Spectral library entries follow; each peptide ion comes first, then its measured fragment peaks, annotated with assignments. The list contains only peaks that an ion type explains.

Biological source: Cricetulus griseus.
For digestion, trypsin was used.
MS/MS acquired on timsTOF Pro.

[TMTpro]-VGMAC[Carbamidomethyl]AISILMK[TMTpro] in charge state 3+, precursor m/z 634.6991
• m/z 305.215: 11 [intact tag]
• m/z 451.319: 82 [y1]
• m/z 461.304: 33 [b2]
• m/z 582.360: 59 [y2]
• m/z 592.345: 81 [b3]
• m/z 663.379: 100 [b4]
• m/z 695.435: 50 [y3]
• m/z 795.417: 12 [a5]
• m/z 823.413: 80 [b5]
• m/z 866.455: 11 [a6]
• m/z 894.447: 81 [b6]
• m/z 1076.540: 20 [b8-H2O]
Certainty: 99%

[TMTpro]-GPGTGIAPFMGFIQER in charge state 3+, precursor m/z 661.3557
• m/z 120.082: 100 [immonium F]
• m/z 175.121: 21 [y1]
• m/z 304.162: 6 [y2]
• m/z 362.236: 21 [b1]
• m/z 617.354: 11 [b4]
• m/z 656.363: 6 [b5-H2O]
• m/z 674.376: 100 [b5]
• m/z 749.392: 48 [y6]
• m/z 759.466: 21 [a6]
• m/z 787.464: 17 [b6]
• m/z 858.502: 25 [b7]
• m/z 880.434: 39 [y7]
• m/z 1027.509: 13 [y8]
• m/z 1124.557: 28 [y9]
• m/z 1195.593: 6 [y10]
Certainty: 99%